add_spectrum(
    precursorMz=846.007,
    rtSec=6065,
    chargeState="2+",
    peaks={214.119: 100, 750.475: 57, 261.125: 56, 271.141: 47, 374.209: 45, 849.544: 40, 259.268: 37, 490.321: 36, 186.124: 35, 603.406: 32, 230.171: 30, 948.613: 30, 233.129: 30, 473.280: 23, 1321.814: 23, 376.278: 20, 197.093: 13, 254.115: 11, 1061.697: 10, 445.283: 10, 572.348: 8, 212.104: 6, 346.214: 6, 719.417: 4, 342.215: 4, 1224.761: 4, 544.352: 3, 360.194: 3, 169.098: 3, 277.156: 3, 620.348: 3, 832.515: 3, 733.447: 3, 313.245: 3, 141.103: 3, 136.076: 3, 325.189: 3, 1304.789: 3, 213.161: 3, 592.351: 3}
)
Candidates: {"NVGVPYIVVFLNK[+229.1629]": "99%"}
Mods: a TMT 6/10/11-plex tag on K13
Chemical formula: C79[13C]4H132N17[15N]O19
Calculated mass: 1690.0021 Da
Intensity explained: 90%
Backbone bonds with an ion: 11 of 12
Source protein: Elongation factor Tu (tuf, P33166)
Precursor neutral mass: 1689.999 Da
Peaks accounted for: 376.278 (y_1); 490.321 (y_2); 603.406 (y_3); 750.475 (y_4); 849.544 (y_5); 948.613 (y_6); 1061.697 (y_7); 1224.761 (y_8); 1321.814 (y_9); 214.119 (b_2); 271.141 (b_3); 733.447 (y_4-NH3); 832.515 (y_5-NH3); 1304.789 (y_9-NH3); 197.093 (b_2-NH3); 254.115 (b_3-NH3); 186.124 (a_2); 213.161 (internal IV); 233.129 (internal PY-CO); 261.125 (internal PY); 277.156 (internal YI); 346.214 (internal VVF); 360.194 (internal VPY); 374.209 (internal PYI); 473.280 (internal VPYI); 572.348 (internal PYIVV); 719.417 (internal PYIVVF); 136.076 (immonium Y); 230.171 (intact tag)

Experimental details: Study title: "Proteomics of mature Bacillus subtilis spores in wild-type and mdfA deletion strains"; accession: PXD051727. organism=Bacillus subtilis PY79. Conditions of this sample: strain: PY79; material: mature spores; extract: high pH reversed-phase peptide fraction; fraction: 7. Cleaved with trypsin. Acquisition was done on Orbitrap Fusion.